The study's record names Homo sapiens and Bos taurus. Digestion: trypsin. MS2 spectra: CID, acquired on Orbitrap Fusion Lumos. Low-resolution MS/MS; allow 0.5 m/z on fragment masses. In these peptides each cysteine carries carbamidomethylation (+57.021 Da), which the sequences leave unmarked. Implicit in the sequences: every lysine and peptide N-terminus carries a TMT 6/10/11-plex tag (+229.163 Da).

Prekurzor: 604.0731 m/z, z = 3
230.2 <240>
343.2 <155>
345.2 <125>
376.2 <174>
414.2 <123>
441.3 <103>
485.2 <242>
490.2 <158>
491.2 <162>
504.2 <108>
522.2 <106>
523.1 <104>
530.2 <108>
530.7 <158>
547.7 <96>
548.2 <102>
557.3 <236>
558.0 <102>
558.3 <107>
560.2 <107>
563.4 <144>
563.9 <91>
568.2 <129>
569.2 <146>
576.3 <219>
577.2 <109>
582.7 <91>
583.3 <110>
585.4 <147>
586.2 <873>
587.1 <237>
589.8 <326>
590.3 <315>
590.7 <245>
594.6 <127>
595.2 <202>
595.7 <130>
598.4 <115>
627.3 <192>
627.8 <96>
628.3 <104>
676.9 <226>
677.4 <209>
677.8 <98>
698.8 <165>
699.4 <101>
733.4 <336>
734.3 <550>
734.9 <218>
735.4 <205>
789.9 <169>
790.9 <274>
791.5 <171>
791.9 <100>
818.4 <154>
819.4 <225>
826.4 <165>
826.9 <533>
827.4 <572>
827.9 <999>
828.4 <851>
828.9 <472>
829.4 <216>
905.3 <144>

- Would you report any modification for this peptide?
  None to report.

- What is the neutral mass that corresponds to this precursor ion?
  Evaluating 3 × (m/z − 1.00728) gives 1809.197 Da.

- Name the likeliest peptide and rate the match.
    LAAIVAKQVLLGR - 0.99

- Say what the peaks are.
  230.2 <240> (unassigned)
343.2 <155> (b1 or y6^2+)
345.2 <125> (y3)
376.2 <174> (unassigned)
414.2 <123> (b2)
441.3 <103> (y4-NH3)
485.2 <242> (b3)
490.2 <158> (unassigned)
491.2 <162> (unassigned)
504.2 <108> (unassigned)
522.2 <106> (unassigned)
523.1 <104> (unassigned)
530.2 <108> (unassigned)
530.7 <158> (unassigned)
547.7 <96> (unassigned)
548.2 <102> (unassigned)
557.3 <236> (y5 or y8^2+)
558.0 <102> (unassigned)
558.3 <107> (unassigned)
560.2 <107> (unassigned)
563.4 <144> (b7^2+)
563.9 <91> (unassigned)
568.2 <129> (unassigned)
569.2 <146> (unassigned)
576.3 <219> (unassigned)
577.2 <109> (unassigned)
582.7 <91> (unassigned)
583.3 <110> (unassigned)
585.4 <147> (unassigned)
586.2 <873> (unassigned)
587.1 <237> (unassigned)
589.8 <326> (unassigned)
590.3 <315> (unassigned)
590.7 <245> (unassigned)
594.6 <127> (unassigned)
595.2 <202> (unassigned)
595.7 <130> (unassigned)
598.4 <115> (unassigned)
627.3 <192> (b8^2+)
627.8 <96> (unassigned)
628.3 <104> (unassigned)
676.9 <226> (unassigned)
677.4 <209> (unassigned)
677.8 <98> (unassigned)
698.8 <165> (unassigned)
699.4 <101> (unassigned)
733.4 <336> (b10^2+)
734.3 <550> (y12^2+)
734.9 <218> (unassigned)
735.4 <205> (unassigned)
789.9 <169> (unassigned)
790.9 <274> (unassigned)
791.5 <171> (unassigned)
791.9 <100> (unassigned)
818.4 <154> (unassigned)
819.4 <225> (unassigned)
826.4 <165> (unassigned)
826.9 <533> (unassigned)
827.4 <572> (unassigned)
827.9 <999> (unassigned)
828.4 <851> (unassigned)
828.9 <472> (unassigned)
829.4 <216> (unassigned)
905.3 <144> (unassigned)

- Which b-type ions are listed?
  b2, b3, b7, b8 and b10.

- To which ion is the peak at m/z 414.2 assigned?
  m/z 414.2 represents b2, namely the first 2 residues (LA), charge 1+.

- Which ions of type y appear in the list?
  y3 and y12.